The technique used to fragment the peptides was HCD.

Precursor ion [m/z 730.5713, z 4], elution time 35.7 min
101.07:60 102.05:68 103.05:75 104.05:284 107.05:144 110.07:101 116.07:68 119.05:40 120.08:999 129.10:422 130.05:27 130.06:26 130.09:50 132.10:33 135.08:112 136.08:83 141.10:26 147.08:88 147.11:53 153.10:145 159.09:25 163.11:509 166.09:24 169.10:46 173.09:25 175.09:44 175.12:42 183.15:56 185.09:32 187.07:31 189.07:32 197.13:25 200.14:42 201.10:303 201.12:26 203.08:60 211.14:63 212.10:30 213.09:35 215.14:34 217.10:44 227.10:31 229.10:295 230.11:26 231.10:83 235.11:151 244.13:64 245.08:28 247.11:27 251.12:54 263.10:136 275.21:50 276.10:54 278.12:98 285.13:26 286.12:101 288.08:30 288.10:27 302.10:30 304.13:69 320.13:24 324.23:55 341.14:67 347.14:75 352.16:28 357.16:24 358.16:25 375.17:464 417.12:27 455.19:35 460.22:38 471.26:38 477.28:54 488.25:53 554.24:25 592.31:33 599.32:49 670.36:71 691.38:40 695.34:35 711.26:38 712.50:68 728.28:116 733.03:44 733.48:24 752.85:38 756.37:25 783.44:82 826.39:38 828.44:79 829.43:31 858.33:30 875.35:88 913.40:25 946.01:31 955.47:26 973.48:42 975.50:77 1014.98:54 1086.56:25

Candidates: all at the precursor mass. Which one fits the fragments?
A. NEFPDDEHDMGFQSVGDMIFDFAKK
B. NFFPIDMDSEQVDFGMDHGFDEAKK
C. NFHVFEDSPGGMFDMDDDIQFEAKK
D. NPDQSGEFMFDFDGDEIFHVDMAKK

Option D. Series b and y, matched ions: 2 for A, 2 for B, 2 for C and 15 for D.

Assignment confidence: secure
Fragment assignments: imm(F) (120.08), y1-H2O (129.10), imm(M) (104.05), b7 (728.28), imm(H) (110.07), b8 (875.35), y7 (828.44), y8 (975.50), imm(E) (102.05), internal PDQ (341.14), imm(Q) (101.07), y4 (477.28), y8++ (488.25), y1 (147.11), y2 (275.21), y1-NH3 (130.09), y6 (691.38), b7-NH3 (711.26), y14++ (826.39), y13++ (752.85), b4 (455.19), y12++ (695.34), y5 (592.31), b2 (212.10), internal GDE (302.10), internal DGD (288.08), b8-NH3 (858.33), internal HVD (352.16), internal DGDE (417.12), internal DEI (358.16)